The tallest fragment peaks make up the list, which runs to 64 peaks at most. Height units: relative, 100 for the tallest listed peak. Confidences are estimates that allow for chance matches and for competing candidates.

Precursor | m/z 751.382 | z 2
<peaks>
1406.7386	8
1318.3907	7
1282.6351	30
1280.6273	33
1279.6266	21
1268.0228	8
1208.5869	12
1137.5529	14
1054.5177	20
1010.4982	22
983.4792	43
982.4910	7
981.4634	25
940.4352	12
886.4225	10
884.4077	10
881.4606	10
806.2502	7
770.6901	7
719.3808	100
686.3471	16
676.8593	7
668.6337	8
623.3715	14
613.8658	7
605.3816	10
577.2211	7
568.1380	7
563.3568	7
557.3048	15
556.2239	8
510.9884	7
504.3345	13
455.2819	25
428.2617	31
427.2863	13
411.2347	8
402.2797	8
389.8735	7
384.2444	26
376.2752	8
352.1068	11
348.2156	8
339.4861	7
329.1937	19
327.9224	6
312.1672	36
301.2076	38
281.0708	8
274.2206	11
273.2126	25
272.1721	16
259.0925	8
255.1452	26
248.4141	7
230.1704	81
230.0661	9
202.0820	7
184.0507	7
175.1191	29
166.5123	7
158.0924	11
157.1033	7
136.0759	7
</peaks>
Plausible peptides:
  [+229.1629]-AM[+15.9949]APAEEEVGPR | 99%
Molecular formula: C60[13C]4H105N16[15N]O22S; Bonds covered: 10 of 11; Protein match: Calmodulin-regulated spectrin-associated protein 3 (Camsap3, Q80VC9); Taxon: Mus musculus
Fragment matches:
  175.1191 y1
  272.1721 y2
  329.1937 y3
  428.2617 y4
  557.3048 y5
  686.3471 y6
  886.4225 y8
  983.4792 y9
  1054.5177 y10
  301.2076 b1
  158.0924 y1-17
  255.1452 y2-17
  312.1672 y3-17
  411.2347 y4-17
  1137.5529 y11-64
  384.2444 b2-64
  455.2819 b3-64
  623.3715 b5-64
  881.4606 b7-64
  1010.4982 b8-64
  273.2126 a1
  719.3808 precursor-64^2
  556.2239 int(PAEEE)
  230.1704 tag ion

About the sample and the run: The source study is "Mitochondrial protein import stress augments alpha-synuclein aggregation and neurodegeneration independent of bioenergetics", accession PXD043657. The sample was prepared from Mus musculus. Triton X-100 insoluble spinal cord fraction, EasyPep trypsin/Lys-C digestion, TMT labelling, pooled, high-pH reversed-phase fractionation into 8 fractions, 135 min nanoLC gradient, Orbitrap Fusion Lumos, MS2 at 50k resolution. Digested with trypsin. Instrument of acquisition: Orbitrap Fusion Lumos.